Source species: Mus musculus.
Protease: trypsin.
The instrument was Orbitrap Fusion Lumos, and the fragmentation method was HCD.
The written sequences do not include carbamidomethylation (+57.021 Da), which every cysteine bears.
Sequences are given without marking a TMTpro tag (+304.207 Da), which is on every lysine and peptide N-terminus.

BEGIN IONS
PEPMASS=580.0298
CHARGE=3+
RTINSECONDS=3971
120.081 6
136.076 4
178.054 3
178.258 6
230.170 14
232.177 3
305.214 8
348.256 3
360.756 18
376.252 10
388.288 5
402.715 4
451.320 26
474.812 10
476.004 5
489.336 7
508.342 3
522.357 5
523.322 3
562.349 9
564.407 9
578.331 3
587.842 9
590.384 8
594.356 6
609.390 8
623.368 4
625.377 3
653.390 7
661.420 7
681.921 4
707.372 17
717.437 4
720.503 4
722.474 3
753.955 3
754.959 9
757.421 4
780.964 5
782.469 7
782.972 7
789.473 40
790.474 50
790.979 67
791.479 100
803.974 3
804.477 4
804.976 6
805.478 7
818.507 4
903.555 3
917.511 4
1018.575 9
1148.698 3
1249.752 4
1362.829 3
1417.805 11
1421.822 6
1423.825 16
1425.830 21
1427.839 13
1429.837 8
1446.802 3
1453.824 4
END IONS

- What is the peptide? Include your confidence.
  - ALTAEIDRLK | almost certain, 99%

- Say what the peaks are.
  451.320 [y1] | 564.407 [y2] | 720.503 [y3] | 360.756 [y3²⁺] | 474.812 [y5²⁺] | 1148.698 [y7] | 1249.752 [y8] | 625.377 [y8²⁺] | 1362.829 [y9] | 681.921 [y9²⁺] | 376.252 [b1] | 489.336 [b2] | 590.384 [b3] | 661.420 [b4] | 903.555 [b6] | 1018.575 [b7] | 587.842 [b8²⁺] | 818.507 [y4-NH3] | 348.256 [a1] | 305.214 [whole tag]
Further peaks fit a co-eluting peptide: AAMEPIVISAK, 3+, precursor 580.02. Ions: 522.357 [y2] | 578.331 [b3] | 609.390 [y3] | 707.372 [b4] | 722.474 [y4] | 917.511 [b6]